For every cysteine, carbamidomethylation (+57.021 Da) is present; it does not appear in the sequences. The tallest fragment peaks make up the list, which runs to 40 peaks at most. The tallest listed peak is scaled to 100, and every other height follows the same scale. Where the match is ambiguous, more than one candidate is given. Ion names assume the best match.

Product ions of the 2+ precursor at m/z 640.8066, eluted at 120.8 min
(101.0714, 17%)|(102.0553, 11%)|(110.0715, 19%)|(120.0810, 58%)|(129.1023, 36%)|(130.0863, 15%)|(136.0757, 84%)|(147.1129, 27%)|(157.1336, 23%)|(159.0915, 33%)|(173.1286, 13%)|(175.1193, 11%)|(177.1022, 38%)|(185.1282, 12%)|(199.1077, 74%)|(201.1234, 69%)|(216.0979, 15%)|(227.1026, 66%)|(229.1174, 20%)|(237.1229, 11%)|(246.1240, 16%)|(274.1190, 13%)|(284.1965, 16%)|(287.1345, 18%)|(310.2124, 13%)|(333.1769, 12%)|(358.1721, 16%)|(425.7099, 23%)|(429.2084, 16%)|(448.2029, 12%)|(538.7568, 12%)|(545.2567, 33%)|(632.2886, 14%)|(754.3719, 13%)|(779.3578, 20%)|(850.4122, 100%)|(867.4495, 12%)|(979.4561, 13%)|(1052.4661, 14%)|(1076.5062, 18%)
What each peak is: 147.11 y(1) | 850.41 y(7) | 425.71 y(7)++ | 979.46 y(8) | 1076.51 y(9) | 538.76 y(9)++ | 129.10 y(1)-H2O | 130.09 y(1)-NH3 | 177.10 a(2) | 632.29 precursor-NH3++ | 102.06 imm(E) | 120.08 imm(F) | 159.09 imm(W)
Proposed sequence: GFPEPTMSWTK (65%)

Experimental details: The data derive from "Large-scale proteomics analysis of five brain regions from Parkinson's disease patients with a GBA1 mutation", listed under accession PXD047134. Sample organism: Homo sapiens. The sample: material: brain tissue; clinical group: idiopathic Parkinson's disease. Cleavage enzyme: trypsin. For these measurements the instrument was Q Exactive HF and fragmentation was done by HCD.